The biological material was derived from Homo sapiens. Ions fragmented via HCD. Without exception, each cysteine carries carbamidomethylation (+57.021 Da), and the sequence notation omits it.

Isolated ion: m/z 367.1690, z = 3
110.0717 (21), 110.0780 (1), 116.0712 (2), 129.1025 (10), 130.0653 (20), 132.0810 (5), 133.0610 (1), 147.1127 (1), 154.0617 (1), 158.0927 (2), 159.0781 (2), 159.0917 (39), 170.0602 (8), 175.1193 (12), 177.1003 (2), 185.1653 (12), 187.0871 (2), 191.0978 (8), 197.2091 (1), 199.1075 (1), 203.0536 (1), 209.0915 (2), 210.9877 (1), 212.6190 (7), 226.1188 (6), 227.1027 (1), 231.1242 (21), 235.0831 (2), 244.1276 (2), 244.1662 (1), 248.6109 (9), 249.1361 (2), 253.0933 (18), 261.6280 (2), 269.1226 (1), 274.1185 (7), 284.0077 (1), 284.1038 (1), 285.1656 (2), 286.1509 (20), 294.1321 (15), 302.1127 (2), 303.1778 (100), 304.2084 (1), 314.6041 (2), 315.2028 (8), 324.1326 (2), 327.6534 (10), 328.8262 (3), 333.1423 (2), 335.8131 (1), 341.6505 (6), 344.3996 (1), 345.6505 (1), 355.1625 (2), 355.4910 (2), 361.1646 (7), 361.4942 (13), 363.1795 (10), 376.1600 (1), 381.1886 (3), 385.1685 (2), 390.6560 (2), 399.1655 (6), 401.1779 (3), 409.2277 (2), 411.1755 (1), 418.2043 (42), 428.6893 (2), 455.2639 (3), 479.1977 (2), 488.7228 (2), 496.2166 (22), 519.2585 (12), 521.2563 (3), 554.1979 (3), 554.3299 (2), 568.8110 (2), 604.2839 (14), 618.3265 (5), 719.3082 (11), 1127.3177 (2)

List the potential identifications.
DKHDWDQR (confidence 99%)

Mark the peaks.
110.0717 -> imm. H | 158.0927 -> y1-17 | 159.0917 -> imm. W | 175.1193 -> y1 | 191.0978 -> b3^2 | 226.1188 -> b2-18 | 227.1027 -> b2-17 | 244.1276 -> b2 | 248.6109 -> b4^2 | 253.0933 -> int(HD) | 274.1185 -> int(DW-28) | 285.1656 -> y2-18 | 286.1509 -> y2-17 | 294.1321 -> y4-17^2 | 302.1127 -> int(DW) | 303.1778 -> y2 | 328.8262 -> y7^3 | 341.6505 -> b5^2 | 361.1646 -> parent-18^3 | 361.4942 -> parent-17^3 | 363.1795 -> b3-18 | 381.1886 -> b3 | 399.1655 -> b6^2 | 401.1779 -> y3-17 | 418.2043 -> y3 | 428.6893 -> y6^2 | 496.2166 -> b4 | 554.1979 -> int(HDWD) | 604.2839 -> y4 | 719.3082 -> y5